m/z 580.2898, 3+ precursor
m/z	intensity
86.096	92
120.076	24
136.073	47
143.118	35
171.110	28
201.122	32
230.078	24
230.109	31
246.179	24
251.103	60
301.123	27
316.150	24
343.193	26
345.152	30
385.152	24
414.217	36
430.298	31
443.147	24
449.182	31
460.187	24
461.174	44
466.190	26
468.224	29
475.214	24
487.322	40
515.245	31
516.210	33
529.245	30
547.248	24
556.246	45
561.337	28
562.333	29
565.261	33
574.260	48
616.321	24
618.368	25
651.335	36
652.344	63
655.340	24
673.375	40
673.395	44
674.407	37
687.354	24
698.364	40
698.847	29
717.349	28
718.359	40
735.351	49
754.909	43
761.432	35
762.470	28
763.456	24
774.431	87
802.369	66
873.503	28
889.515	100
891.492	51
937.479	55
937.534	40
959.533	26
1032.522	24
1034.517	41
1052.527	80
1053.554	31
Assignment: TGAIC[+57.0215]AIDYTWNLLK - 90%
Cleavages seen: 8 of 14 | Organism: Homo sapiens | Measured neutral mass: 1737.848 Da
Fragment ions: imm. L/I = 86.096 | imm. Y = 136.073 | b_3 = 230.109 | b_4 = 343.193 | y_4 = 487.322 | b_6-H2O = 556.246 | b_6 = 574.260 | y_5 = 673.395 | b_7 = 687.354 | y_11^2+ = 698.847 | y_6 = 774.431 | b_8 = 802.369 | y_8-H2O = 1034.517 | y_8 = 1052.527

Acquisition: The sample comes from Homo sapiens. Sample details: strain: 201B7 induced pluripotent stem cell line (passage 32); material: cell lysate tryptic digest. The protease used was trypsin. The data come from TripleTOF 5600.